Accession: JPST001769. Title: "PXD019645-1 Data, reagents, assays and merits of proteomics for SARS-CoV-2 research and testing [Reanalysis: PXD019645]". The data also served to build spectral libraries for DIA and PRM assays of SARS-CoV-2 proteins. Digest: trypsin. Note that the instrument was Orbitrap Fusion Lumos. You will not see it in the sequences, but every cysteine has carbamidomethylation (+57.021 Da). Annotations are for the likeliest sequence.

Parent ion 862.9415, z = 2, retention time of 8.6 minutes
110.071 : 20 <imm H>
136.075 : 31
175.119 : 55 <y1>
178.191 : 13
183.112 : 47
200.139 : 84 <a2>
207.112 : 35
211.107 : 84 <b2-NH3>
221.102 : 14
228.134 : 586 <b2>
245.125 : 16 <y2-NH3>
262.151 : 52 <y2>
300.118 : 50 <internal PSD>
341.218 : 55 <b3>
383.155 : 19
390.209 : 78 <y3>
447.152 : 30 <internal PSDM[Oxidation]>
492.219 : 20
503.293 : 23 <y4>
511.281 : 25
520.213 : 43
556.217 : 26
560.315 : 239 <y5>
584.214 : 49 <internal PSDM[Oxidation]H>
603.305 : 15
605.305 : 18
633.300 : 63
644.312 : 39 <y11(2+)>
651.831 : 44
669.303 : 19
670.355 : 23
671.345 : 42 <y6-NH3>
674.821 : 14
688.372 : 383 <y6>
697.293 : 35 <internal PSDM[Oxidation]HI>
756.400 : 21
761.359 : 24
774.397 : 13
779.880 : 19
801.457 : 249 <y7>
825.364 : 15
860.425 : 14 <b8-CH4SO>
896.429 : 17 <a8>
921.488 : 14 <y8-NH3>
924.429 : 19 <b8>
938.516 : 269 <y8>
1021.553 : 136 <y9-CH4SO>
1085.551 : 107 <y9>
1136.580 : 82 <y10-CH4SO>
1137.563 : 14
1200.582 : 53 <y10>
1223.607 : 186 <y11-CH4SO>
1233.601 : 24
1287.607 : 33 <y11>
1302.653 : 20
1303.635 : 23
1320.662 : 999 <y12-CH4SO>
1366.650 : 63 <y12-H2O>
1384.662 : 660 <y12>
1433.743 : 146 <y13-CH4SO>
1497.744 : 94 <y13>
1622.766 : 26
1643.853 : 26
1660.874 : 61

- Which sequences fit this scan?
  LNLPSDM[Oxidation]HIQGLQSR
Reliability: 99%
Alternatives: none in contention